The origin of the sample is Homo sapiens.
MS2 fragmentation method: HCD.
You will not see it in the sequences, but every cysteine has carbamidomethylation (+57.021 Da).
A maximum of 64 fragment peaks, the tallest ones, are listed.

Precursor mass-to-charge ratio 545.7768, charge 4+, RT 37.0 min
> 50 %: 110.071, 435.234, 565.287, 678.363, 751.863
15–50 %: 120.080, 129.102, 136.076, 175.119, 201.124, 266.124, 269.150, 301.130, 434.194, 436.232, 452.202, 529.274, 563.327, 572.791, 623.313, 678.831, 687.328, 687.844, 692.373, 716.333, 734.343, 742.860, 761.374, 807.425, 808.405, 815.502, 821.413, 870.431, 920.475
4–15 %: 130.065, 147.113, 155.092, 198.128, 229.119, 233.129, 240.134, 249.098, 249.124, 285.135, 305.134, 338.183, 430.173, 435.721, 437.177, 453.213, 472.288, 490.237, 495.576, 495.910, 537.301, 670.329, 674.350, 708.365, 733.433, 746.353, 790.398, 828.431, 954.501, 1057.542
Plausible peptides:
1. HQWLLEQTSHVEEKPYR - 0.99
Monoisotopic mass: 2179.0811 Da | Explained intensity: 55% | Backbone bonds with an ion: 14 of 16 | Protein: Alpha/beta-tubulin-N-acetyltransferase 9 (NAT9, Q9BTE0) | Protein positions: 184-200 | Organism: Homo sapiens | Stretches of unproven order: H1-Q2, E6-Q7
Peak identities: 565.287 b_4+, 435.234 y_3+, 110.071 imm H, 751.863 y_12++, 821.413 y_6+, 742.860 y_12-H2O++, 452.202 b_3+, 623.313 y_10++, 678.831 y_11-NH3++, 266.124 b_2+, 920.475 y_7+, 808.405 y_13++, 572.791 y_9++, 175.119 y_1+, 529.274 y_8++, 692.373 y_5+, 563.327 y_4+, 136.076 imm Y, 201.124 internal VE-CO, 434.194 b_3-H2O+, 249.098 b_2-NH3+, 338.183 y_2+, 229.119 internal VE, 1057.542 y_8+